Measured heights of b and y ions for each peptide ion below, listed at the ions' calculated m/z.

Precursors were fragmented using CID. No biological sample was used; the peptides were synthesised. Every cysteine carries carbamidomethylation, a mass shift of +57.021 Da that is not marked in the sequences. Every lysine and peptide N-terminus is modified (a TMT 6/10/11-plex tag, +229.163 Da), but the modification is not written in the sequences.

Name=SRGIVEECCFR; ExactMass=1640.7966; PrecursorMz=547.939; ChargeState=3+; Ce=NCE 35
#ProductMz	rel. int. %	assignment
175.12	16	y1
237.16	14	b2²⁺
241.61	3	y3²⁺
265.67	7	b3²⁺
317.20	4	b1
321.63	8	y4²⁺
322.19	23	y2
371.74	16	b5²⁺
386.15	3	y5²⁺
436.26	100	b6²⁺
473.30	10	b2
482.22	32	y3
500.78	73	b7²⁺
530.32	21	b3
556.75	1	y8²⁺
580.80	42	b8²⁺
585.26	2	y9²⁺
642.25	74	y4
643.41	31	b4
660.82	96	b9²⁺
663.31	5	y10²⁺
734.35	42	b10²⁺
742.48	76	b5
771.29	74	y5
871.52	4	b6
900.33	41	y6
999.40	10	y7
1000.56	10	b7
1112.49	2	y8
1169.51	4	y9

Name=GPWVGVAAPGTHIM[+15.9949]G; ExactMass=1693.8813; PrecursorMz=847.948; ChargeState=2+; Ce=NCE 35
#ProductMz	rel. int. %	assignment
287.19	2	b1
336.16	3	y3
400.19	3	y8²⁺
473.22	8	y4
563.29	4	y12²⁺
570.32	6	b3
574.27	4	y5
631.29	2	y6
656.33	4	y13²⁺
669.39	18	b4
680.37	92	b12²⁺
704.86	3	y14²⁺
726.41	10	b5
728.34	59	y7
736.91	85	b13²⁺
799.38	14	y8
810.43	84	b14²⁺
825.48	22	b6
870.41	6	y9
896.52	31	b7
967.56	100	b8
969.48	15	y10
1026.50	10	y11
1064.61	2	b9
1121.63	5	b10
1125.57	2	y12
1222.68	18	b11
1359.74	4	b12
1408.70	2	y14

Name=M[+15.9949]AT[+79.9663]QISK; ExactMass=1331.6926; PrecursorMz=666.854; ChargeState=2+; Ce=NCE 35
#ProductMz	rel. int. %	assignment
376.28	19	y1
377.21	14	b1
448.24	9	b2
463.31	46	y2
576.39	32	y3
629.26	8	b3
704.45	100	y4
757.32	4	b4
870.40	21	b5
885.46	4	y5
956.50	5	y6
957.43	4	b6